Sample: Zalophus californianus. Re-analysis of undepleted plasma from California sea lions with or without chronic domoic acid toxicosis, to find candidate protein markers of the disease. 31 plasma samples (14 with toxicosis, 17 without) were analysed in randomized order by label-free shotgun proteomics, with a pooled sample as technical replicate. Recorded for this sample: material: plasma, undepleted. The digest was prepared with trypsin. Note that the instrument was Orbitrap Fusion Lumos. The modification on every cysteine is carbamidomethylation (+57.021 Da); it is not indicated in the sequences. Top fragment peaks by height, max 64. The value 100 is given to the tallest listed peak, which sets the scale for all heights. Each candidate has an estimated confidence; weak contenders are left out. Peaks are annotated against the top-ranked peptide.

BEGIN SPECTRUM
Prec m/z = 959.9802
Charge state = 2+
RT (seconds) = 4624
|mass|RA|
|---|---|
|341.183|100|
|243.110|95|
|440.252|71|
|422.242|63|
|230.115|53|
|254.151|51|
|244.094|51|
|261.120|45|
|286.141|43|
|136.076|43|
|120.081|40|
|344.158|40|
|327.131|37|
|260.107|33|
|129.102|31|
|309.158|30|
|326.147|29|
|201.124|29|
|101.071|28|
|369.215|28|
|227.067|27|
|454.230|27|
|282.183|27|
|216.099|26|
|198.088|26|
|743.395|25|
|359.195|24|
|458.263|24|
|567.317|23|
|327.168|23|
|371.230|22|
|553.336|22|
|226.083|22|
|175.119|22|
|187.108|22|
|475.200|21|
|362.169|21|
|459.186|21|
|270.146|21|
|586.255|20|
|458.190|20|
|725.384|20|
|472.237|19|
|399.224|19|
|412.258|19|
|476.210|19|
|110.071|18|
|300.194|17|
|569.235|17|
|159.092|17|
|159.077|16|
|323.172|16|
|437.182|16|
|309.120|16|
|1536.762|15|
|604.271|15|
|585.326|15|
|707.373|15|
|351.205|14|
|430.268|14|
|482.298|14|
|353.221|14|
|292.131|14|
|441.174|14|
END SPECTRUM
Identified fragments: y2 +QN 261.120; y3 +T 362.169; y4 +N 476.210; y5 +Q 604.271; b2 +AS 159.077; b4 +IS 359.195; b5 +V 458.263; b8 +LGD 743.395; y2-H2O 243.110; y2-NH3 244.094; y3-H2O 344.158; y4-NH3 459.186; y5-H2O 586.255; b3-H2O 254.151; b4-H2O 341.183; b5-H2O 440.252; b6-H2O 553.336; b8-H2O 725.384; a5 430.268; GSA-H2O internal 198.088; GSA internal 216.099; ISV-H2O internal 282.183; LGD internal 286.141; ISV internal 300.194; ILGS internal 371.230; LGDI internal 399.224; MQNT internal 475.200; imm(Q) 101.071
Candidates, best first: {"ASISVLGDILGSAMQNTQN": "90%"}
Elemental formula: C79H135N23O30S | Matched intensity: 51% | Backbone bonds with an ion: 8 of 18 | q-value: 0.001 | Protein's organism: Zalophus californianus | Specificity: one end was not made by the enzyme